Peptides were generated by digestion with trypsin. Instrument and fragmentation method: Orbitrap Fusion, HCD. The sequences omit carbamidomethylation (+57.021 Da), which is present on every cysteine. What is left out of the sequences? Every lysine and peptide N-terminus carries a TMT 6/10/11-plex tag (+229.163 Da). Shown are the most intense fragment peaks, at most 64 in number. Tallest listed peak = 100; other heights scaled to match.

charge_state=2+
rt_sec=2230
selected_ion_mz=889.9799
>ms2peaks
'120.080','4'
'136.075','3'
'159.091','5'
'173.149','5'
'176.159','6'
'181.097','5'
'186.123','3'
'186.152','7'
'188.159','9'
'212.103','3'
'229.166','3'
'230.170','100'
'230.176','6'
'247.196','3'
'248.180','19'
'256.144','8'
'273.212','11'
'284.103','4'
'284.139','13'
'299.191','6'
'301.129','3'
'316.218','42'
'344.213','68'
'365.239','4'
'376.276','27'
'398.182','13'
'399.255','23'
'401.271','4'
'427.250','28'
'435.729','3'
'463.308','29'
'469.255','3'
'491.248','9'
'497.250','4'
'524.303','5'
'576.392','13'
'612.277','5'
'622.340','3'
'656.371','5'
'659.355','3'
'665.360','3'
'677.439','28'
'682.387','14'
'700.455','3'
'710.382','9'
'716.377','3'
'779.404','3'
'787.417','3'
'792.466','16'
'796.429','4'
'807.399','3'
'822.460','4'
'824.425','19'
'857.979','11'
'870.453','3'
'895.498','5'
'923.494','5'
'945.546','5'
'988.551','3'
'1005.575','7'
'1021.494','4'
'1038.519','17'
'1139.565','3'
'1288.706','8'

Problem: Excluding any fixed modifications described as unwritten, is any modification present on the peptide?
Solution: Reportable modification: yes; oxidation on M2.

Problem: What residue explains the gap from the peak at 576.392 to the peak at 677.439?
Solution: The separation is 101.047, consistent with threonine (T) at residue mass 101.048.

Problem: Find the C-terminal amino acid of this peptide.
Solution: Lysine (K)

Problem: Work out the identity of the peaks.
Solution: 159.091 (W immonium) | 230.170 (intact tag) | 316.218 (a1) | 344.213 (b1) | 376.276 (y1) | 398.182 (internal-PWN) | 427.250 (b2-CH4SO) | 463.308 (y2) | 491.248 (b2) | 497.250 (internal-PWNV) | 524.303 (b3-CH4SO) | 576.392 (y3) | 612.277 (internal-PWNVD) | 677.439 (y4) | 710.382 (b4-CH4SO) | 792.466 (y5) | 824.425 (b5-CH4SO) | 857.979 (parent-CH4SO^2) | 923.494 (b6-CH4SO) | 988.551 (y7-NH3) | 1005.575 (y7) | 1038.519 (b7-CH4SO) | 1139.565 (b8-CH4SO) | 1288.706 (y9)

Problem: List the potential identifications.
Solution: NM(ox)PWNVDTLSK, 0.99

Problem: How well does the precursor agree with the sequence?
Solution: The mass error is +0.8 ppm, as the calculated m/z is 889.9792.

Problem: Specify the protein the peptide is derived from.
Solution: Hsp90 co-chaperone Cdc37 (Cdc37, Q63692), residues 112 to 122.

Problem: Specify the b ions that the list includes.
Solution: b1 and b2.

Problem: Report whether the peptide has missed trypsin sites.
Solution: Missed cleavages: none.